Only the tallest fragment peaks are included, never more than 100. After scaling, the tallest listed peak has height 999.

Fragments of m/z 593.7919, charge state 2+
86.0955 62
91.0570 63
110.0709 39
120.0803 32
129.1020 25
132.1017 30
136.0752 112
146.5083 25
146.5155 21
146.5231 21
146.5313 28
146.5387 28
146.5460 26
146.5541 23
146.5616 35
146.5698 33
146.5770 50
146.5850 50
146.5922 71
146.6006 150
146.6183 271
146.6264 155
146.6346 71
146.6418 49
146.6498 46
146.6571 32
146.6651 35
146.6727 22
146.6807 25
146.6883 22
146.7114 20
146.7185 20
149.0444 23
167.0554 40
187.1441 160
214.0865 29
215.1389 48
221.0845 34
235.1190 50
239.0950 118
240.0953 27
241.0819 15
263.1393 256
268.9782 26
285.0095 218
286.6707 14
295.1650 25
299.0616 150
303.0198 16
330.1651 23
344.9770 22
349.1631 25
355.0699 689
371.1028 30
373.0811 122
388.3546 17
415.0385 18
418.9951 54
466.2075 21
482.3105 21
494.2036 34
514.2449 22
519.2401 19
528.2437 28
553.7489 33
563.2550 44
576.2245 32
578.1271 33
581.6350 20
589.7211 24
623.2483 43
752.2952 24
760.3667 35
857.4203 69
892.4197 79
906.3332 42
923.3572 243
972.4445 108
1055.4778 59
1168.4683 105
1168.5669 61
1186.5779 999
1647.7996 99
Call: TLDPHNVDYL
P(correct): 90%
Mods: none; Elemental formula: C53H79N13O18; Calculated mass: 1185.5666 Da; Share of listed intensity explained: 30%; Backbone bonds with an ion: 5 of 9; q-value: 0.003; Species: Homo sapiens; Precursor neutral mass: 1185.569 Da
Matched peaks: 86.10 is imm L/I; 110.07 is imm H; 132.10 is y1; 136.08 is imm Y; 187.14 is a2; 215.14 is b2; 295.17 is y2; 330.17 is b3; 519.24 is b9-H2O++; 528.24 is b9++; 760.37 is y6; 857.42 is y7; 892.42 is b8; 972.44 is y8; 1055.48 is b9; 1186.58 is prec

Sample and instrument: This one is from Homo sapiens. No enzymatic digestion preceded the measurement of these peptides. For these measurements the instrument was Orbitrap Fusion.